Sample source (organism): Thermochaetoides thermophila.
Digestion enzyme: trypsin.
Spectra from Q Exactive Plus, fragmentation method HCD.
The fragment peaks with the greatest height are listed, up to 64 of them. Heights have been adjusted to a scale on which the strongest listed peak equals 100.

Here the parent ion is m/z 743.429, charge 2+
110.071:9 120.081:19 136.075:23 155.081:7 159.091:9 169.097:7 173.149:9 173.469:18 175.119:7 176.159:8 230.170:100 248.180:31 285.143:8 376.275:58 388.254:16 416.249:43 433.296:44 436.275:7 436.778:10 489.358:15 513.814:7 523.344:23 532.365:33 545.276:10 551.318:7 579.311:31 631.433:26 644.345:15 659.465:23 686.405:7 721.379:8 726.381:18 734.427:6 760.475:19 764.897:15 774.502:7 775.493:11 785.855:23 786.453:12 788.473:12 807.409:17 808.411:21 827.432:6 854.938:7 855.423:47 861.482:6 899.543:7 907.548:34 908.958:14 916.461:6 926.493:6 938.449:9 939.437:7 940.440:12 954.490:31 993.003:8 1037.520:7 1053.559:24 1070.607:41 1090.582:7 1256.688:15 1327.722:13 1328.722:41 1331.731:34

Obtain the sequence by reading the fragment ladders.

Neutral mass 1484.843 Da (precursor m/z 743.429, 2+).

y ions, from the C-terminus, starting at water plus a proton (19.018):
y1 376.275: +357.257 = K(+229.16)
y2 433.296: +57.021 = G
y3 532.365: +99.069 = V
y4 631.433: +99.068 = V
y5 760.475: +129.042 = E
y6 907.548: +147.073 = F
y7 1070.607: +163.059 = Y
Going from the last y ion to the whole peptide (MH+): 415.24 = W with the terminal +229.16

The b ions, taken from the N-terminus, build up from a proton (1.007):
b1 416.249: +415.242 = W with the terminal +229.16
b2 579.311: +163.062 = Y
b3 726.381: +147.070 = F
b4 855.423: +129.042 = E
b5 954.490: +99.067 = V
b6 1053.559: +99.069 = V
Beyond the last b ion, up to the whole peptide (MH+, less water): 414.28 = a gap, perhaps G + K(+229.16)

For the matched peptide, (tmt)-WYFEVVGK(tmt), the calculated mass is 1484.843 Da.

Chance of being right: 0.99
Matched peaks: 230.170 whole tag | 376.275 y1 | 855.423 b4 | 433.296 y2 | 416.249 b1 | 1070.607 y7 | 907.548 y6 | 532.365 y3 | 954.490 b5 | 579.311 b2 | 631.433 y4 | 1053.559 b6 | 136.075 immonium Y | 120.081 immonium F | 760.475 y5 | 726.381 b3 | 388.254 a1 | 159.091 immonium W | 551.318 a2 | 926.493 a5 | 734.427 precursor-H2O²⁺ | 827.432 a4